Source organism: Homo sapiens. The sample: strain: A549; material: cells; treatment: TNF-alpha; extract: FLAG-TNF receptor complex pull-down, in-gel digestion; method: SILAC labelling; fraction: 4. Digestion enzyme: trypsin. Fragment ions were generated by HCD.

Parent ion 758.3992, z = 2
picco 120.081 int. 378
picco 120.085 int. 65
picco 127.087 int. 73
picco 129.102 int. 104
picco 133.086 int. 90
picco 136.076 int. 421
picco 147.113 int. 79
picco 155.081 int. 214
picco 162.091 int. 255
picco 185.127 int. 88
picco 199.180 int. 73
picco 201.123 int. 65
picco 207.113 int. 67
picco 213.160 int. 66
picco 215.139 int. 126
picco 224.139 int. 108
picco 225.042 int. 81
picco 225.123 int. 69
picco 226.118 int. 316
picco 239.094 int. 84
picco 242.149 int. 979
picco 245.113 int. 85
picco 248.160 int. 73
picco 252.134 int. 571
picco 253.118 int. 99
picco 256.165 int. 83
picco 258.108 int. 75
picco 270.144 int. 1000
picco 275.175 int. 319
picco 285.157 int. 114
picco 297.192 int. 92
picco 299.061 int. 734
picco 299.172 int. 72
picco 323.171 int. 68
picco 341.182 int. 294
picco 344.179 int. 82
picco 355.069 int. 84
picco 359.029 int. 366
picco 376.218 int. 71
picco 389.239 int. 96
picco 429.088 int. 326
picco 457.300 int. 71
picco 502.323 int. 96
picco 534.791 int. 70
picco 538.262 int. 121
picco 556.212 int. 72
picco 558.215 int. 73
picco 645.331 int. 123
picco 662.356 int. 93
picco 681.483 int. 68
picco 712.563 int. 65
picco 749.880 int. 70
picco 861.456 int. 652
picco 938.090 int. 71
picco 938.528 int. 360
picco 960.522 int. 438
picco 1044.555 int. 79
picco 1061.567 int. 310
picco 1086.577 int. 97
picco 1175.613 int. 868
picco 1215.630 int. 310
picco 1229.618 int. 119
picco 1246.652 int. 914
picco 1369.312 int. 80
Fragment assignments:
ion	m/z
y1 +K	147.11
y3 +LE	389.24
y4 +I	502.32
y7 +TEE	861.46
y8 +V	960.52
y9 +T	1061.57
y10 +N	1175.61
y11 +A	1246.65
b2 +(+42.01)-NL	270.14
b3 +A	341.18
y1-H2O	129.10
y11-NH3	1229.62
b2-H2O	252.13
b2-NH3	253.12
b3-H2O	323.17
b5-H2O	538.26
a2	242.15
precursor-NH3++	749.88
int. LA	185.13
int. TV	201.12
int. LAN	299.17
Best match: (+42.01)-NLANTVTEEILEK
Probability correct: 99%
Close rivals: -
Elemental formula: C65H110N16O25 | Calculated monoisotopic mass: 1514.7828 Da | Mass error: +0.7 ppm | From protein: Heterogeneous nuclear ribonucleoprotein Q (SYNCRIP, O60506) | Protein's organism: Homo sapiens | Order not shown by the fragments: N1-L2, T7-E9, L11-E12